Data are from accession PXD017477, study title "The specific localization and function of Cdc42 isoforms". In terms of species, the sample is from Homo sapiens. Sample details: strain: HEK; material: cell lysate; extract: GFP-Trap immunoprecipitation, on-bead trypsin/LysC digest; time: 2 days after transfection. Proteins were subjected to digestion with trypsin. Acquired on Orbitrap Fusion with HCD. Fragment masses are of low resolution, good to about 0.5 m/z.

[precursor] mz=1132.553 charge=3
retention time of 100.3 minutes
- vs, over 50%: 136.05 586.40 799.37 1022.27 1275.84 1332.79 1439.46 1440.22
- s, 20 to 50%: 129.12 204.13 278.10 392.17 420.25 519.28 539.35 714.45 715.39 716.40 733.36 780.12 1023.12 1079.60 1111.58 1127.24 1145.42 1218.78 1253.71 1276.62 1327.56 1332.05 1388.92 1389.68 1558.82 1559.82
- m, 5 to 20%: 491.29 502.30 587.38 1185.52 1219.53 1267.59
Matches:
  AAYNVTLLNFMDPQKMPYLKEEPYFGMGK - 0.99
Modifications: none | Elemental formula: C157H235N35O43S3 | Matched intensity: 65% | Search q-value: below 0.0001 | Neutral mass: 3394.637 Da | Order not fixed by the main ion series: A1-N4, M11-D12, P13-M16, P17-L19, K20-E22, P23-Y24, G26-M27, G28-K29
Labelled peaks:
1022.27 → y17^2
1439.46 → y24^2
136.05 → imm Y
1275.84 → y21^2
799.37 → y7
715.39 → b7-H2O
519.28 → b5
420.25 → b4
1388.92 → y23^2
1218.78 → y20^2
278.10 → a3
1558.82 → y13
1079.60 → y18^2 or a10
1332.05 → y22^2
1145.42 → y19^2
780.12 → y13^2
392.17 → y4
129.12 → y1-H2O
204.13 → y2
539.35 → y5
1559.82 → y13 M+1
733.36 → b7
1185.52 → y10
502.30 → b5-NH3
491.29 → a5